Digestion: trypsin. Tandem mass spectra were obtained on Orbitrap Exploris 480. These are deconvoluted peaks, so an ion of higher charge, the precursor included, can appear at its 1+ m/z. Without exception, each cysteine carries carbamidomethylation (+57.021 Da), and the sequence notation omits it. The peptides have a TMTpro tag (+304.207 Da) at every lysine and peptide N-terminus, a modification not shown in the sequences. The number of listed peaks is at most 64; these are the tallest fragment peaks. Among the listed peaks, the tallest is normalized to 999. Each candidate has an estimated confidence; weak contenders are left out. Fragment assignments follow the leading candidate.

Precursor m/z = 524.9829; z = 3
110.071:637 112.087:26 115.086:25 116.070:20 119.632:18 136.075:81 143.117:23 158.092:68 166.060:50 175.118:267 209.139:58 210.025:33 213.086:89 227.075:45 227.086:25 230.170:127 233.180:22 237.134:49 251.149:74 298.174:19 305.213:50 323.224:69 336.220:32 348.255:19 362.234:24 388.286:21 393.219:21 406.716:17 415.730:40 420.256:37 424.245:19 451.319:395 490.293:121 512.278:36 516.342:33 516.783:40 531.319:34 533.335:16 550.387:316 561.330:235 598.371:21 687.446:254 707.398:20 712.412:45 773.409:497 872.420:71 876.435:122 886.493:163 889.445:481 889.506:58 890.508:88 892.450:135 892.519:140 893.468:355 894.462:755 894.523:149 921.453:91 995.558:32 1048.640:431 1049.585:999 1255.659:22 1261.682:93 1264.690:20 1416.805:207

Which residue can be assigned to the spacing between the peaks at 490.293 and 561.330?
The difference is 71.037, which corresponds to alanine (A), residue mass 71.037.

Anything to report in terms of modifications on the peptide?
No, none to report.

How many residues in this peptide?
9 residues.

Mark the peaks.
110.071 [imm(H)], 305.213 [cleaved tag], 362.234 [b1], 451.319 [y1], 490.293 [b2], 512.278 [b7^2+], 533.335 [a3], 550.387 [y2], 561.330 [b3], 687.446 [y3], 773.409 [b5], 886.493 [b6]

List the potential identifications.
GQAPDIHVK
Est. probability: 99%